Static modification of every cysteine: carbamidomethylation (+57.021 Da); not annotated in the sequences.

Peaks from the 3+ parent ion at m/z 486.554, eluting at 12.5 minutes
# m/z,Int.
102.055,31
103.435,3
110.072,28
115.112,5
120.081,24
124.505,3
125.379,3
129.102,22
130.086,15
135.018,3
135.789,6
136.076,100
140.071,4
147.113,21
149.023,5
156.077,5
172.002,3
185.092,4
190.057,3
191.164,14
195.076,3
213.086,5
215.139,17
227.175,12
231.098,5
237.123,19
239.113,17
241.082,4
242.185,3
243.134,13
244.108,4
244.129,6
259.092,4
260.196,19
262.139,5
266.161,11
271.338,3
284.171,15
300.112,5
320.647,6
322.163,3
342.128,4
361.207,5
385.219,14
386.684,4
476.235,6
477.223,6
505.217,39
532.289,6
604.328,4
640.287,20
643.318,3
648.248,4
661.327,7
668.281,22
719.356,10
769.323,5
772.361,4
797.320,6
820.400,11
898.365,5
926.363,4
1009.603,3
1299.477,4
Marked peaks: 102.055 immonium E | 110.072 immonium H | 120.081 immonium F | 129.102 y1-H2O | 130.086 y1-NH3 | 136.076 immonium Y | 147.113 y1 | 231.098 int(EE-CO) | 239.113 int(TH) | 241.082 int(EE-H2O) | 244.108 b4-H2O 2+ | 259.092 int(EE) | 266.161 y2-H2O | 284.171 y2 | 300.112 b2-NH3 | 322.163 y5-H2O 2+ | 385.219 y3 | 386.684 y6-H2O 2+ | 477.223 y7 2+ | 505.217 b4 | 532.289 y4 | 640.287 a5 | 643.318 y5-H2O | 661.327 y5 | 668.281 b5 | 769.323 a6 | 772.361 y6-H2O | 797.320 b6 | 898.365 a7 | 926.363 b7
Best match: CRTSYEEFTHK
Certainty: high, 99%
Mods: only the fixed ones | Molecular formula: C62H92N18O21S | Cleavages seen: 7 of 10 | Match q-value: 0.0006 | Protein: Pre-mRNA-processing-splicing factor 8 (Prpf8, Q99PV0) | Organism: Mus musculus | Order not fixed by the main ion series: C1-S4

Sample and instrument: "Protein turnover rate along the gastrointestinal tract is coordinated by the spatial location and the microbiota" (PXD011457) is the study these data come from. The material is from Mus musculus. Epithelial cells were lysed in boiling SDS buffer, digested with LysC by FASP and fractionated by SAX into pH fractions. Mucus samples were prepared by FASP with guanidinium chloride. Analysis was by nanoLC-MS/MS on a Q Exactive. Experimental condition: fraction: SAX fraction pH 3. Fragmentation mode: HCD.